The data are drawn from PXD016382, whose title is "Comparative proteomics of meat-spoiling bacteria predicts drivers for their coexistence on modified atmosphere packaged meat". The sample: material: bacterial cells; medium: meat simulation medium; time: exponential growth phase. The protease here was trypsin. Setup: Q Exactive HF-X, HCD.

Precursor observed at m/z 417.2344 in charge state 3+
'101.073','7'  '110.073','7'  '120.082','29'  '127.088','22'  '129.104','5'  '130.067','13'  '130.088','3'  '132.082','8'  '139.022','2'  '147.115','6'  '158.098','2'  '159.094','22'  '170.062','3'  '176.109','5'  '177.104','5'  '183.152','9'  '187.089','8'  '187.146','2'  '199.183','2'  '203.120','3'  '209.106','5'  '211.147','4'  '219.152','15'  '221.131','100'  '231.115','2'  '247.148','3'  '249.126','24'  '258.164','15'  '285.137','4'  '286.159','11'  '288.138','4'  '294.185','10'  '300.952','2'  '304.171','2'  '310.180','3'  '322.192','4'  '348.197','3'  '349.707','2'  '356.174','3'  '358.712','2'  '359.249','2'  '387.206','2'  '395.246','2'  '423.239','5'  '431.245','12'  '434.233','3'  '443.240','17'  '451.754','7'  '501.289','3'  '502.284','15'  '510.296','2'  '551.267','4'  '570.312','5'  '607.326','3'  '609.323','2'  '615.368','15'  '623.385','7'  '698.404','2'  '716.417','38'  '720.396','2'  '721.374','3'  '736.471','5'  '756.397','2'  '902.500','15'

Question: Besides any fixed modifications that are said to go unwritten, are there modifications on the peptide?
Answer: Nope.

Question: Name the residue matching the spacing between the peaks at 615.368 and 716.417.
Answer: The gap is 101.049, which matches threonine (T), residue mass 101.048.

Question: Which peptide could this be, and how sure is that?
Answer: TFVWTLAHFK - 99%

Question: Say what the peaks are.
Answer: 147.115: y1, 294.185: y2, 431.245: y3, 502.284: y4, 615.368: y5, 716.417: y6, 358.712: y6++, 902.500: y7, 451.754: y7++, 501.289: y8++, 249.126: b2, 348.197: b3, 129.104: y1-H2O, 130.088: y1-NH3, 698.404: y6-H2O, 349.707: y6-H2O++, 443.240: y7-NH3++, 231.115: b2-H2O, 221.131: a2, 209.106: int. AH, 219.152: int. FV-CO, 247.148: int. FV, 258.164: int. VW-CO, 285.137: int. HF, 286.159: int. VW, 288.138: int. WT, 322.192: int. LAH, 356.174: int. AHF, 387.206: int. VWT, 423.239: int. TLAH, 110.073: immonium H, 120.082: immonium F, 159.094: immonium W

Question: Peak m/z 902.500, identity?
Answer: It is y7 at m/z 902.500: the last 7 residues (WTLAHFK), charge 1+.

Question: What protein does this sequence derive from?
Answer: PTS sugar transporter subunit IIB (KII88_07930, A0AB35G1N6, Leuconostoc gelidum), residues 55 to 64 (shared; other genes: 1).

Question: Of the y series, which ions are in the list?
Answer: y1, y2, y3, y4, y5, y6, y7 and y8.